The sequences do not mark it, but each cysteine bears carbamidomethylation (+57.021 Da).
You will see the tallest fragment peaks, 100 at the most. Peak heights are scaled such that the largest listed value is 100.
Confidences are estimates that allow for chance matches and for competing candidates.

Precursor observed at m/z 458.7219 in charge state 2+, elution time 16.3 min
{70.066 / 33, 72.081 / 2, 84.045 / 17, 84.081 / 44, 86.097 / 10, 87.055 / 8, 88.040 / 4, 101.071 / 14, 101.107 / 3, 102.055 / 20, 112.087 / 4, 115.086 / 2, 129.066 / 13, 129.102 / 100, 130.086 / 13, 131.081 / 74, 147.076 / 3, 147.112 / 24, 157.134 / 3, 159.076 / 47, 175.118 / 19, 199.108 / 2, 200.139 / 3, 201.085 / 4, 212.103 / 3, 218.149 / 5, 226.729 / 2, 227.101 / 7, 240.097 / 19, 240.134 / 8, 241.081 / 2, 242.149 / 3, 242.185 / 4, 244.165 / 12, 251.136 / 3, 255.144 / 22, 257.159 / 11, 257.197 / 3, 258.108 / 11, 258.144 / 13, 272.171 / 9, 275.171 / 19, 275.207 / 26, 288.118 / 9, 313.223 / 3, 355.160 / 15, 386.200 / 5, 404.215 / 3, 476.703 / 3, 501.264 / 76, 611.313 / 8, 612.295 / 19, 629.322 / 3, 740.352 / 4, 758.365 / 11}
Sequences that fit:
1. SAEQPEQK | confident, 99%
Mods: none
Theoretical neutral mass: 915.4298 Da
Intensity explained: 78%
Cleavages seen: 6 of 7
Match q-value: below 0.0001
Precursor neutral mass: 915.429 Da
Order not shown by the fragments: S1-A2
Ions assigned:
* 147.112 = y1
* 275.171 = y2
* 404.215 = y3
* 501.264 = y4
* 251.136 = y4 2+
* 629.322 = y5
* 758.365 = y6
* 159.076 = b2
* 288.118 = b3
* 129.102 = y1-H2O
* 130.086 = y1-NH3
* 257.159 = y2-H2O
* 258.144 = y2-NH3
* 386.200 = y3-H2O
* 611.313 = y5-H2O
* 612.295 = y5-NH3
* 740.352 = y6-H2O
* 131.081 = a2
* 199.108 = int PE-CO
* 201.085 = int AE
* 227.101 = int PE
* 240.097 = int EQ-H2O
* 258.108 = int EQ
* 355.160 = int EQP
* 70.066 = immonium P
* 84.045 = immonium E-H2O
* 84.081 = immonium K-NH3
* 101.071 = immonium Q
* 101.107 = immonium K
* 102.055 = immonium E

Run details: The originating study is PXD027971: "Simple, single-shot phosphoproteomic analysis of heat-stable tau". The study's record names Macaca mulatta and Rattus norvegicus. The study develops an antibody-free, single-shot LC-MS/MS method to profile phosphorylation across the whole heat-stable tau protein, first in young versus aged rat frontal cortex and then in rhesus macaque prefrontal cortex. Macaques of different ages, young (<18 years) and aged (>18 years), including an aged animal with known low tau phosphorylation, were analysed. Each sample was run as total lysate and after TiO2 phosphopeptide enrichment, using either DTT or TCEP reduction. Recorded for this sample: material: dorsolateral prefrontal cortex; time: 28.6 years of age; age group: aged; extract: heat-stable fraction, total lysate (unenriched). Digestion of the proteins employed trypsin. The mass spectrometer used for acquisition was Q Exactive.